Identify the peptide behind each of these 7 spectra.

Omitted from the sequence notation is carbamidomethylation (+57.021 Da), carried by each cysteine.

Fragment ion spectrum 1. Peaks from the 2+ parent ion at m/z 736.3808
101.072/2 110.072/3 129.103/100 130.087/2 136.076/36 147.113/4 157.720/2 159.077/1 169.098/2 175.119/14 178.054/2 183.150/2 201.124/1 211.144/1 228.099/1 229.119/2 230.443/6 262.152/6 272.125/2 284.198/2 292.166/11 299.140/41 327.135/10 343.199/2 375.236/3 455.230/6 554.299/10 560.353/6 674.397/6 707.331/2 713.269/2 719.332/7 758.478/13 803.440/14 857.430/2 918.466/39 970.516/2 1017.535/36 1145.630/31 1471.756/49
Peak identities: 175.119 = y(1); 262.152 = y(2); 375.236 = y(3); 560.353 = y(5); 674.397 = y(6); 803.440 = y(7); 918.466 = y(8); 1017.535 = y(9); 1145.630 = y(10); 327.135 = b(2); 455.230 = b(3); 554.299 = b(4); 299.140 = a(2); 1471.756 = parent; 201.124 = internal IS; 292.166 = internal YK; 343.199 = internal KVD; 136.076 = imm Y
Best candidate: YYKVDENGKISR
Match confidence: 0.99
Calculated mass: 1470.7467 Da
Explained intensity: 66%
Backbone bonds with an ion: 9 of 11
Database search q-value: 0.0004
Protein's organism: Mus musculus
Stretches of unproven order: G8-K9

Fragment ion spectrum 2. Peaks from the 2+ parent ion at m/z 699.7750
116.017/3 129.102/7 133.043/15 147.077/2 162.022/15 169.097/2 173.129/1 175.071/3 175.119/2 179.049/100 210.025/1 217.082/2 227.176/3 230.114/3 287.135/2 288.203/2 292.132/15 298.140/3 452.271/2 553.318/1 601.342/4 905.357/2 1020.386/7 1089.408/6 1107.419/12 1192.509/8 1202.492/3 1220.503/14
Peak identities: 179.049 = y(1); 292.132 = y(2); 175.071 = b(2); 905.357 = b(8); 1020.386 = b(9); 1107.419 = b(10); 1220.503 = b(11); 1089.408 = b(10)-18; 1202.492 = b(11)-18; 147.077 = a(2); 1192.509 = a(11); 217.082 = internal SE; 133.043 = imm C(cam)
Best candidate: SSQDRSEDDSLC
Match confidence: 0.90
Calculated mass: 1397.5365 Da
Explained intensity: 79%
Backbone bonds with an ion: 5 of 11
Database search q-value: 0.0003
Protein's organism: Mus musculus
Stretches of unproven order: Q3-D8

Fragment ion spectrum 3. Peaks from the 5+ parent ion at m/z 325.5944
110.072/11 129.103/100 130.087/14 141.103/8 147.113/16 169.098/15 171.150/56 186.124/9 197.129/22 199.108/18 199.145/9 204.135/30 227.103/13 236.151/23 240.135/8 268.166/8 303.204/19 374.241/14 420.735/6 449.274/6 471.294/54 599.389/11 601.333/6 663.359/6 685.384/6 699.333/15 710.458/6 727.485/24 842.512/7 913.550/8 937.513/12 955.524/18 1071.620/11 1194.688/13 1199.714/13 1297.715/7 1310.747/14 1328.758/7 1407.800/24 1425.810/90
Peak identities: 147.113 = y(1); 204.135 = y(2); 303.204 = y(3); 374.241 = y(4); 471.294 = y(5); 236.151 = y(5)^2+; 599.389 = y(6); 727.485 = y(7); 842.512 = y(8); 913.550 = y(9); 1071.620 = y(11); 1199.714 = y(12); 1328.758 = y(13); 1425.810 = y(14); 199.145 = b(2); 129.103 = y(1)-18; 130.087 = y(1)-17; 186.124 = y(2)-18; 710.458 = y(7)-17; 1310.747 = y(13)-18; 1407.800 = y(14)-18; 268.166 = b(5)-18^2+; 171.150 = a(2); 141.103 = internal PA-28; 169.098 = internal PA; 197.129 = internal VP; 199.108 = internal PE-28; 227.103 = internal PE
Best candidate: VVPEKGTADKKPAVGK
Match confidence: 0.99
Calculated mass: 1622.9356 Da
Explained intensity: 85%
Backbone bonds with an ion: 13 of 15
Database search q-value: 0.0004
Protein's organism: Mus musculus
Stretches of unproven order: G6-T7

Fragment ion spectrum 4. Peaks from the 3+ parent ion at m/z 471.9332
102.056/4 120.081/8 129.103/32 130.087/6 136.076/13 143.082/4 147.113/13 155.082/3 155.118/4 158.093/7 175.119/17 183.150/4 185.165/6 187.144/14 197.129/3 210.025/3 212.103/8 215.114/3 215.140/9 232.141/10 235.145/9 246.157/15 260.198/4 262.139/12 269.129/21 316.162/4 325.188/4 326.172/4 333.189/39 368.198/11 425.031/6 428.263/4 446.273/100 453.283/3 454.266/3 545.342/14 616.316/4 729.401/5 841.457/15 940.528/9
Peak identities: 175.119 = y(1); 232.141 = y(2); 446.273 = y(4); 545.342 = y(5); 158.093 = y(1)-17; 215.114 = y(2)-17; 428.263 = y(4)-18
Best candidate: KPLWDASAVTLGR
Match confidence: 0.85
Calculated mass: 1412.7776 Da
Explained intensity: 34%
Backbone bonds with an ion: 4 of 12
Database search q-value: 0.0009
Protein's organism: Mus musculus
Stretches of unproven order: K1-A8, T10-L11

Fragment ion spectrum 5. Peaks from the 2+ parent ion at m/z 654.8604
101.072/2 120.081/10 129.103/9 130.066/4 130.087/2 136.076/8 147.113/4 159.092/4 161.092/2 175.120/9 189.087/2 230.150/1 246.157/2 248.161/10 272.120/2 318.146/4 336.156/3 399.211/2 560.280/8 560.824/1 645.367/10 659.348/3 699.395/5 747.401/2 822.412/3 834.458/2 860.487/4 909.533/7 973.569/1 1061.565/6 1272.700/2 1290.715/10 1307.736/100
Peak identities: 147.113 = y(1); 248.161 = y(2); 747.401 = y(6); 860.487 = y(7); 973.569 = y(8); 560.824 = y(9)^2+; 189.087 = b(2); 336.156 = b(3); 1061.565 = b(9); 129.103 = y(1)-18; 130.087 = y(1)-17; 230.150 = y(2)-18; 318.146 = b(3)-18; 161.092 = a(2); 120.081 = imm F
Best candidate: TSFLLVREDTK
Match confidence: 0.99
Calculated mass: 1307.7085 Da
Explained intensity: 26%
Backbone bonds with an ion: 6 of 10
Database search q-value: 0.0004
Protein's organism: Mus musculus
Stretches of unproven order: T1-S2, V6-D9

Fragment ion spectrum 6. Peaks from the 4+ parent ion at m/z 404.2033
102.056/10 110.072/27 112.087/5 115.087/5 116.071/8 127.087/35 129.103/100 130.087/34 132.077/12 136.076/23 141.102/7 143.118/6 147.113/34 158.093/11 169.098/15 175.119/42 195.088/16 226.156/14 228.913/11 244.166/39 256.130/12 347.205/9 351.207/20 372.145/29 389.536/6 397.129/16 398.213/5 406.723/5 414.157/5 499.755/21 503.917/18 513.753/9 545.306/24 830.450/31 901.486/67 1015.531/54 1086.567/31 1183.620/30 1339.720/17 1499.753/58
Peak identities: 175.119 = y(1); 347.205 = y(3); 545.306 = y(5); 351.207 = y(6)^2+; 830.450 = y(7); 901.486 = y(8); 1015.531 = y(9); 1086.567 = y(10); 1183.620 = y(11); 1339.720 = y(12); 1499.753 = y(13); 158.093 = y(1)-17; 406.723 = y(7)-18^2+; 499.755 = y(9)-17^2+; 414.157 = b(3)-17; 141.102 = internal PA-28; 169.098 = internal PA; 102.056 = imm E; 112.087 = imm R-17
Best candidate: NCRPANAERPTTAR
Match confidence: 0.99
Calculated mass: 1612.7852 Da
Explained intensity: 50%
Backbone bonds with an ion: 11 of 13
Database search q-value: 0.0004
Protein's organism: Mus musculus
Stretches of unproven order: P10-T11, T12-A13

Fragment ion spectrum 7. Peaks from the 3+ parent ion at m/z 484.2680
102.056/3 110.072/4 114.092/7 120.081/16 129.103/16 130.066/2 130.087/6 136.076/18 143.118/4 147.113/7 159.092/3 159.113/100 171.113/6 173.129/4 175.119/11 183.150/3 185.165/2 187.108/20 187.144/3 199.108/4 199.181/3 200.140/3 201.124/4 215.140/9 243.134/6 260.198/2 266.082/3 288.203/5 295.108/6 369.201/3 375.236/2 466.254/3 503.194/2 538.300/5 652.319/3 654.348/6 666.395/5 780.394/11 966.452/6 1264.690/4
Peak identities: 175.119 = y(1); 375.236 = y(3); 538.300 = y(4); 666.395 = y(5); 1264.690 = y(10); 187.108 = b(2); 159.113 = a(2); 173.129 = internal IS-28; 201.124 = internal IS; 215.140 = internal IE-28; 243.134 = internal IE; 102.056 = imm E; 136.076 = imm Y
Best candidate: SVIEENIKYISR
Match confidence: 0.90
Calculated mass: 1449.7827 Da
Explained intensity: 58%
Backbone bonds with an ion: 5 of 11
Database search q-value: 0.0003
Protein's organism: Mus musculus
Stretches of unproven order: S1-V2, I3-I7, I10-S11

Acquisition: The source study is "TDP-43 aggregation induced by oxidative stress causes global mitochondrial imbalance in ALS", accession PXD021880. Taxonomy: Mus musculus. The protease used was trypsin. Measurements were performed with Q Exactive HF as the instrument. Multiply charged fragments may be listed at their singly charged m/z, since the data were charge-deconvoluted.